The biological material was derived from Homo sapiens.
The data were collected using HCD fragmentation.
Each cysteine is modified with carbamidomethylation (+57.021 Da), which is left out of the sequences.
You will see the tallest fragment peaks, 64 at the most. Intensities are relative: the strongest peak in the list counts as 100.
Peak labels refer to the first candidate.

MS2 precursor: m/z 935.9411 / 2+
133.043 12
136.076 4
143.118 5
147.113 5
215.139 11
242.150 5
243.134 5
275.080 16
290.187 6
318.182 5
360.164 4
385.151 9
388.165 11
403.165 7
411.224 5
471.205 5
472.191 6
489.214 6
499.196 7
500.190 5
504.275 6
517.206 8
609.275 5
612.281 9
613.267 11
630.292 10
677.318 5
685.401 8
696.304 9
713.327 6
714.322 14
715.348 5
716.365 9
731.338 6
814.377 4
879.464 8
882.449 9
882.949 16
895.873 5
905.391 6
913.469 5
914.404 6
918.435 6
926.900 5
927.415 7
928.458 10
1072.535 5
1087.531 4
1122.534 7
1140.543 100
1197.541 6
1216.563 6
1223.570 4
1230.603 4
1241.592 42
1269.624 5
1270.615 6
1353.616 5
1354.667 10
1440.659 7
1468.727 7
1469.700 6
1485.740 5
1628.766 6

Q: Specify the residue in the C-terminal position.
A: Lysine, symbol K.

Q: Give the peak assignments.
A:
- 147.113: y1+ +K
- 411.224: y3+ +TY
- 714.322: y6+ +TSD
- 928.458: y8+ +TL
- 1140.543: y10+ +PD
- 1241.592: y11+ +T
- 1354.667: y12+ +L
- 1468.727: y13+ +N
- 1628.766: y14+ +C
- 243.134: b2+ +EI
- 403.165: b3+ +C
- 517.206: b4+ +N
- 630.292: b5+ +L
- 731.338: b6+ +T
- 1122.534: y10-H2O+
- 1223.570: y11-H2O+
- 385.151: b3-H2O+
- 499.196: b4-H2O+
- 500.190: b4-NH3+
- 612.281: b5-H2O+
- 613.267: b5-NH3+
- 713.327: b6-H2O+
- 215.139: a2+
- 489.214: a4+
- 927.415: prec-NH3++
- 275.080: internal CN
- 388.165: internal ICN
- 133.043: immonium C(cam)
- 136.076: immonium Y

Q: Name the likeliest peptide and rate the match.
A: EICNLTPDTLTSDTYK 0.99

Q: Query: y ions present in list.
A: y1, y3, y6, y8, y10, y11, y12, y13 and y14.

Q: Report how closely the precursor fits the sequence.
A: The calculated value is m/z 935.9406, and the resulting error is +0.6 ppm.

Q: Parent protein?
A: Calpain-2 catalytic subunit (CAPN2, P17655), residues 339 to 354.

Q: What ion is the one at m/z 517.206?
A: m/z 517.206, ion b4+, the first 4 residues (EICN), charge 1+.